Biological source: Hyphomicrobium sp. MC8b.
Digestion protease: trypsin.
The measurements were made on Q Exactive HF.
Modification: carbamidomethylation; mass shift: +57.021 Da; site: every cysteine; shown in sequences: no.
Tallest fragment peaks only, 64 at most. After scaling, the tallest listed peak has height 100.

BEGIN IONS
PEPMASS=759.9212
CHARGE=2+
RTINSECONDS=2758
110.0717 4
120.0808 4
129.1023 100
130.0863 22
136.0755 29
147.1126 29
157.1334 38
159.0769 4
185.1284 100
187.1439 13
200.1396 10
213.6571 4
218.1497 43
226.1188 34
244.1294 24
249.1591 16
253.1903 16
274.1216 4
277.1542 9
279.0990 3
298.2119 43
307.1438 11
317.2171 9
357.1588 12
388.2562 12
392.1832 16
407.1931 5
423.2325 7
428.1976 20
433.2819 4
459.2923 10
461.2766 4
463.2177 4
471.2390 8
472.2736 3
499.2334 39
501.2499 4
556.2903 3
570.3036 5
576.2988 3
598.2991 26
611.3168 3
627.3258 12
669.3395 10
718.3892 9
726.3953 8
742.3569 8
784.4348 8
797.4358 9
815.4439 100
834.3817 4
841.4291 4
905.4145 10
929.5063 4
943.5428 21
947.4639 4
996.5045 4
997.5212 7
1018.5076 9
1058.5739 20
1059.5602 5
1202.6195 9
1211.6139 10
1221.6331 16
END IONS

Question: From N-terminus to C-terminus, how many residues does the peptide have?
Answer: It has 15 residues.

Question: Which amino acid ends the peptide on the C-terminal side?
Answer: Lysine (K)

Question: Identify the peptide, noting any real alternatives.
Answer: LALYDKPGAMAAVAK
Confidence: secure, 99%

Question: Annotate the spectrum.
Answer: 147.1126 [y1 +K] | 218.1497 [y2 +A] | 317.2171 [y3 +V] | 388.2562 [y4 +A] | 459.2923 [y5 +A] | 718.3892 [y8 +GAM] | 815.4439 [y9 +P] | 943.5428 [y10 +K] | 472.2736 [y10++] | 1058.5739 [y11 +D] | 1221.6331 [y12 +Y] | 611.3168 [y12++] | 185.1284 [b2 +LA] | 298.2119 [b3 +L] | 461.2766 [b4 +Y] | 576.2988 [b5 +D] | 929.5063 [b9] | 1202.6195 [b12 +MAA] | 129.1023 [y1-H2O] | 130.0863 [y1-NH3] | 200.1396 [y2-H2O] | 784.4348 [b7-NH3] | 157.1334 [a2] | 433.2819 [a4] | 226.1188 [int. PGA] | 244.1294 [int. DK] | 249.1591 [int. LY-CO] | 274.1216 [int. AMA] | 277.1542 [int. LY] | 279.0990 [int. YD] | 357.1588 [int. PGAM] | 392.1832 [int. LYD] | 407.1931 [int. YDK] | 428.1976 [int. PGAMA] | 463.2177 [int. ALYD] | 499.2334 [int. PGAMAA] | 136.0755 [immonium Y]